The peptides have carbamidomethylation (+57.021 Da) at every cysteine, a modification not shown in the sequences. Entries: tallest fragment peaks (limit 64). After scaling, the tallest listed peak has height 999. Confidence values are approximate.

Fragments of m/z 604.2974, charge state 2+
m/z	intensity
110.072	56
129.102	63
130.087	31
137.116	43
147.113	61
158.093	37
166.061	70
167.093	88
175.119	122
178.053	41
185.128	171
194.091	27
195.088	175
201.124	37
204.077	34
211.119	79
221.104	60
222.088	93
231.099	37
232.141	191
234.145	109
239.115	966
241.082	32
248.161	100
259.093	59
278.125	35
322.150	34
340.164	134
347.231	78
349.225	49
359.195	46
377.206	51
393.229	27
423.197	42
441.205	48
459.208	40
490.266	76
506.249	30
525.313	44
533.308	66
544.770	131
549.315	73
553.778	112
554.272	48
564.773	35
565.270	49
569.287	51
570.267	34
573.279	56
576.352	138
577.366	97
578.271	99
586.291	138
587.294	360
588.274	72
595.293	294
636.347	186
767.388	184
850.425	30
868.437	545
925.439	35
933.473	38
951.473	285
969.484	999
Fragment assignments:
110.07,imm. H
185.13,y1
211.12,a2
221.10,b2-H2O
239.12,b2
322.15,b3-H2O
340.16,b3
393.23,y3
423.20,b4-H2O
544.77,y10-H2O^2+
549.32,y5
553.78,y10^2+
595.29,parent-H2O^2+
636.35,y6
767.39,y7
850.43,y8-H2O
868.44,y8
951.47,y9-H2O
969.48,y9
Matches: {"THTTMSGVAHR(+10.01)": "confident"}
Mods: a heavy SILAC label on R11
Calculated mass: 1206.5803 Da
Precursor mass error: -0.1 ppm
Bonds covered: 8 of 10
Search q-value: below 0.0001
Protein: Propionyl-CoA carboxylase beta chain, mitochondrial (PCCB, P05166)
Residues: 249-259
Precursor neutral mass: 1206.580 Da

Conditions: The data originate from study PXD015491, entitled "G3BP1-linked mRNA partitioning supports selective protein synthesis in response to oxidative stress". Species sampled: Homo sapiens. Sample details: strain: PC-3; material: cells; extract: streptavidin pull-down of APEX-biotinylated proteins; silac mix: light empty-vector APEX control and heavy APEX-G3BP1. Proteolytic enzyme: trypsin. Run on Orbitrap Fusion Lumos, fragmented with HCD.